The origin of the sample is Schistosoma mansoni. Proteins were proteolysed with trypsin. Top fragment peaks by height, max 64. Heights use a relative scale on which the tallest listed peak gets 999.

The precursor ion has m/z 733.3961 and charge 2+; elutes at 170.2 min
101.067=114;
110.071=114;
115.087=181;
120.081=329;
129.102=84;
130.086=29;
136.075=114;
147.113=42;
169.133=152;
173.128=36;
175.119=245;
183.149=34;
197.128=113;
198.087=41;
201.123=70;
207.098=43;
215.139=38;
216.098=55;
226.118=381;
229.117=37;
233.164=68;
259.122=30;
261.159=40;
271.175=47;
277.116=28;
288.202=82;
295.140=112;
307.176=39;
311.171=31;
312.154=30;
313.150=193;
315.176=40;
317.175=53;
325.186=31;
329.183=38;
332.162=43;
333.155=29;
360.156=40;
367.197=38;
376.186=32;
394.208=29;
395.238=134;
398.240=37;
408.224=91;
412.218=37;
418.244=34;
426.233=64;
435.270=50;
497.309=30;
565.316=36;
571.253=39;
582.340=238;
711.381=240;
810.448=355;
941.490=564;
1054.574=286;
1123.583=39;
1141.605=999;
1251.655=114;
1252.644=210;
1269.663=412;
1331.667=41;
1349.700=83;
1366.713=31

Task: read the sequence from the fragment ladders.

Precursor m/z 733.3961, charge 2+, neutral mass 1464.778 Da.

The y series goes from the C-terminus, and its starting value is water plus a proton (19.018):
y1 175.119: +156.101 = R
y2 288.202: +113.083 = L/I
y3 435.270: +147.068 = F
y4 582.340: +147.070 = F
y5 711.381: +129.041 = E
y6 810.448: +99.067 = V
y7 941.490: +131.042 = M
y8 1054.574: +113.084 = L/I
y9 1141.605: +87.031 = S
y10 1269.663: +128.058 = Q
y11 1366.713: +97.050 = P
Intact peptide (MH+) less the final y ion: 99.07 = V

b series | from N-terminus | start H+ (1.007):
b2 197.128: +196.121 = a gap that fits P + V (order open)
b3 325.186: +128.058 = Q
b4 412.218: +87.032 = S

The peptide assignment is VPQSLMVEFFIR, for which the calculated mass is 1464.780 Da. Note that the steps do not separate L from I.

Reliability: 99%
Assigned peaks:
175.119 y1 +R
288.202 y2 +I
435.270 y3 +F
582.340 y4 +F
711.381 y5 +E
810.448 y6 +V
941.490 y7 +M
1054.574 y8 +L
1141.605 y9 +S
1269.663 y10 +Q
1366.713 y11 +P
197.128 b2 +VP
325.186 b3 +Q
412.218 b4 +S
271.175 y2-NH3
418.244 y3-NH3
565.316 y4-NH3
1251.655 y10-H2O
1252.644 y10-NH3
1349.700 y11-NH3
307.176 b3-H2O
394.208 b4-H2O
169.133 a2
173.128 internal-SL-CO
198.087 internal-QS-H2O
201.123 internal-SL
216.098 internal-QS
226.118 internal-PQ
229.117 internal-VE
233.164 internal-FI-CO
261.159 internal-FI
277.116 internal-EF
295.140 internal-PQS-H2O
311.171 internal-QSL-H2O
313.150 internal-PQS
329.183 internal-QSL
332.162 internal-SLM
360.156 internal-MVE
376.186 internal-VEF
426.233 internal-PQSL
120.081 Imm-F